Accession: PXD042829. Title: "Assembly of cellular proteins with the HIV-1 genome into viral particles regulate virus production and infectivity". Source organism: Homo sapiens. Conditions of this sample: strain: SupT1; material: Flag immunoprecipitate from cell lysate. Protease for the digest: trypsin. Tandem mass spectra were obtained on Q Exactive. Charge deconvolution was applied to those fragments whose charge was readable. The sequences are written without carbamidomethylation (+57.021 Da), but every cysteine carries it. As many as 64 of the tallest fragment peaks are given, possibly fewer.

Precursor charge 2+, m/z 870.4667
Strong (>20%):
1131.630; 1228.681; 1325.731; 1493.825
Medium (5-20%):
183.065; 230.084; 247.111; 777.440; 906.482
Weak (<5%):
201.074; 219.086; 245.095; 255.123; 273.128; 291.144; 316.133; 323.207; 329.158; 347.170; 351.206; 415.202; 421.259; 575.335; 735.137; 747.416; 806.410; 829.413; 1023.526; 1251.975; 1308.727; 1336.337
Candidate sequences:
1) VM(ox)PAPPPKENAW(kyn)VKR - 35%
2) none of these - 65%
Observed mass: 1738.919 Da
Ions assigned:
245.095 → internal M(ox)P
247.111 → b2
316.133 → internal M(ox)PA
323.207 → internal PPK
351.206 → b4-CH4SO
415.202 → b4
575.335 → y4-NH3
747.416 → y13²⁺
777.440 → y6
906.482 → y7
1131.630 → y9
1228.681 → y10
1325.731 → y11
1493.825 → y13